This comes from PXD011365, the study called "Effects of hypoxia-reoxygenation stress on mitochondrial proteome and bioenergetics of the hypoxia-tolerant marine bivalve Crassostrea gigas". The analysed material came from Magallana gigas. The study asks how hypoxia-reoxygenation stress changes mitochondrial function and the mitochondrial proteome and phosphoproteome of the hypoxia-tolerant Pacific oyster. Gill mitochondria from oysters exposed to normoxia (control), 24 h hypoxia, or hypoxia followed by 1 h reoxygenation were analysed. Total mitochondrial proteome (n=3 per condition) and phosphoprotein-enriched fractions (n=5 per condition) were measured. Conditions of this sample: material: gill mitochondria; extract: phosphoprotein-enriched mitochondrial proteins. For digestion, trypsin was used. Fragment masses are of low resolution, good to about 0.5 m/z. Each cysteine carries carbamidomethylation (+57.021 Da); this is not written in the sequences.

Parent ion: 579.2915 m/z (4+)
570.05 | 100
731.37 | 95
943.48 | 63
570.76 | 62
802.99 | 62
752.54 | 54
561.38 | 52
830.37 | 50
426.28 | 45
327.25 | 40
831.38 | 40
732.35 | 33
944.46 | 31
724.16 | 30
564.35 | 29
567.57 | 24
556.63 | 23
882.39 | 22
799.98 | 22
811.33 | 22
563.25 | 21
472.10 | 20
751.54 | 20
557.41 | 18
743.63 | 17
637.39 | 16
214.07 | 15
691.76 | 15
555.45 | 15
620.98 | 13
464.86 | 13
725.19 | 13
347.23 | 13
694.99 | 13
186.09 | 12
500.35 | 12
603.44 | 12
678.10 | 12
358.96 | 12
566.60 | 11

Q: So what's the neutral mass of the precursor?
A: 2313.137 Da, from (m/z − 1.00728) × 4.

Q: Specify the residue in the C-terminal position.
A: Lysine, written K.

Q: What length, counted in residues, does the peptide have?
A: The peptide is 19 residues long.

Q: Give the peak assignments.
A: 603.44 is y5, 751.54 is y13++, 943.48 is y16++ +QQQ, 500.35 is b8++, 564.35 is b9++ +Q, 620.98 is b10++ +L, 678.10 is b11++ +N, 799.98 is b13++ +ED, 555.45 is b9-H2O++, 358.96 is y6++ or y9+++

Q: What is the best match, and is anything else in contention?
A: HKYQQQADQLNEDLDNVKK (almost certain, 99%)